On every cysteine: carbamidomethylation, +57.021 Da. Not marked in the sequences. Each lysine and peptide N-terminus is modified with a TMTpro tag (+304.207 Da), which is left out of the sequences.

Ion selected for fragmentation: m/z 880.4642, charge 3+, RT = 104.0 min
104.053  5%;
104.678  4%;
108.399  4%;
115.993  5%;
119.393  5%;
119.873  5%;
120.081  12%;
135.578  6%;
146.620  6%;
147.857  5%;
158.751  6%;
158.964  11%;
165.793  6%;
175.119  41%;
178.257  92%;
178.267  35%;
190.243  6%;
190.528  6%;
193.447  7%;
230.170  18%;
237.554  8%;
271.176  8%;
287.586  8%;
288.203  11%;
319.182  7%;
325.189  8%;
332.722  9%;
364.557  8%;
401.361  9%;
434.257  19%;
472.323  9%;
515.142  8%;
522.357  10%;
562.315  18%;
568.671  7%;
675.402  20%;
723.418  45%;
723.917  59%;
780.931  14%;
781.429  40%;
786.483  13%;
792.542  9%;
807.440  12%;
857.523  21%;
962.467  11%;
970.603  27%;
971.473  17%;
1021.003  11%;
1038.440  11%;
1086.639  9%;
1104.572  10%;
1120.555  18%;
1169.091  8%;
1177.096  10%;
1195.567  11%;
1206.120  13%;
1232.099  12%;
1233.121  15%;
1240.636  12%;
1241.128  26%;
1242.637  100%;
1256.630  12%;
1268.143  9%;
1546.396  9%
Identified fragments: y1 +R 175.12, y2 +L 288.20, y4 +AL 472.32, y7 +SVQ 786.48, y8 +A 857.52, y9 +L 970.60, y13(2+) 723.42, y14(2+) +D 780.93, b1 +E 434.26, b2 +Q 562.32, b3 +L 675.40, y2-NH3 271.18, b15-NH3(2+) 962.47, imm M 104.05, imm F 120.08, y13(2+) iso1 723.92
Sequence: EQLMASDDFGRDLASVQALLR - 99%
Mods: only the fixed ones
Formula: C107[13C]7H188N30[15N]2O37S
Calculated mass: 2638.3709 Da
Precursor mass error: -0.1 ppm
Intensity explained: 33%
Bonds covered: 11 of 20
Protein's organism: Mus musculus
Order taken from the database: M4-D7, F9-D12, S15-Q17, A18-L19

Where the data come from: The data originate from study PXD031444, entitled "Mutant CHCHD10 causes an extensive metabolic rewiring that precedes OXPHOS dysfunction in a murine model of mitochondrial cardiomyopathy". Sampled organism(s): Mus musculus. The sample: material: heart. The enzyme used for digestion was trypsin. Mass spectrometer Orbitrap Fusion Lumos, fragmentation HCD.